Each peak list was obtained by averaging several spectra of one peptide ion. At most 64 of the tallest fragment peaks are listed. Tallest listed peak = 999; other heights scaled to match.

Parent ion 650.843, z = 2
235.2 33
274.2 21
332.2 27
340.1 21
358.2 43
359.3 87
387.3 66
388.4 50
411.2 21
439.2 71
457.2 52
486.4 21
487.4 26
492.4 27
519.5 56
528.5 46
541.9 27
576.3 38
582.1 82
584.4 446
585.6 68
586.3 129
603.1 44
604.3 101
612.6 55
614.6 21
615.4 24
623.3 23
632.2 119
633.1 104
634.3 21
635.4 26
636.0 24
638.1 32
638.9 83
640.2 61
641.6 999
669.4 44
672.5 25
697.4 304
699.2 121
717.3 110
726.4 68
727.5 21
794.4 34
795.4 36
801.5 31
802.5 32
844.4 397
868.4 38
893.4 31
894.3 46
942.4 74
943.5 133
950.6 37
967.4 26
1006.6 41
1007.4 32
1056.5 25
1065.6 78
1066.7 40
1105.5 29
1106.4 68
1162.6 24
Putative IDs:
* EDIVFLPQPDK, probability 0.99
Mods: none | Calculated monoisotopic mass: 1299.6711 Da | Matched intensity: 63% | Cleavages seen: 6 of 10 | Order not shown by the fragments: E1-D2, P7-Q8, P9-K11
Ion assignments:
359.3 → y3+
584.4 → y5+
697.4 → y6+
844.4 → y7+
943.5 → y8+
1056.5 → y9+
358.2 → b3+
457.2 → b4+
604.3 → b5+
717.3 → b6+
942.4 → b8+
340.1 → b3-H2O+
439.2 → b4-H2O+
699.2 → b6-H2O+
576.3 → a5+
586.3 → b5-H2O+ or y10++
641.6 → precursor-H2O++
585.6 → y5+ 13C

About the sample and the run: Sampled organism(s): Rattus norvegicus. Acquired with CID fragmentation. Fragments were measured at unit resolution, so match them within 0.5 m/z.